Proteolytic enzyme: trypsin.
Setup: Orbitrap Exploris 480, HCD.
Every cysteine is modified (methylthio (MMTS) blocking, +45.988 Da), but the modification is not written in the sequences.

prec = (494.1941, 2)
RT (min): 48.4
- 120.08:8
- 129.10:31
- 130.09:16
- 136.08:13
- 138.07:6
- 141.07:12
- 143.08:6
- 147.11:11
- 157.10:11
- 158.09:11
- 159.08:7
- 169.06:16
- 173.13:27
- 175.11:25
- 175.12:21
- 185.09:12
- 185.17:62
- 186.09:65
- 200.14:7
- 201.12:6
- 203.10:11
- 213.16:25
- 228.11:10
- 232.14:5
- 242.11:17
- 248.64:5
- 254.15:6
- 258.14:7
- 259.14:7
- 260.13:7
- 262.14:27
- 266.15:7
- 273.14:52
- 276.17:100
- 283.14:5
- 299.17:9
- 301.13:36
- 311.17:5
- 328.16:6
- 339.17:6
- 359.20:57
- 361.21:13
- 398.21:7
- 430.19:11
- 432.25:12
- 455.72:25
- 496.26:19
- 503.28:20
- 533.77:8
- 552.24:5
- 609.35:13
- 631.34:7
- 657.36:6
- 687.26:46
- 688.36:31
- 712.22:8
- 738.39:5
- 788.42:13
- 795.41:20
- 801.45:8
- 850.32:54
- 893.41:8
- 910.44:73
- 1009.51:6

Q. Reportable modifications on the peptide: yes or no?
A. Modifications to report: none.

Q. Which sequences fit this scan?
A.
1. HYFCDTR 99%

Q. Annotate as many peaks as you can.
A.
imm(F)	120.08
imm(Y)	136.08
y1-NH3+	158.09
y1+	175.12
y2-NH3+	259.14
a2+	273.14
y2+	276.17
b2+	301.13
b3-H2O+	430.19
y5+	687.26
b5+	712.22
y6+	850.32

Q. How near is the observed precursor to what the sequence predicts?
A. Calc. m/z 494.1942, error -0.2 ppm.

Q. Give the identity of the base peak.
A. At m/z 276.17 the ion is y2+, which denotes the last 2 residues (TR), charge 1+.

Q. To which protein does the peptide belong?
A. Probable phosphoinositide phosphatase SAC9 (SAC9, Q7XZU0), residues 156 to 162 (other genes whose proteins hold it: 4).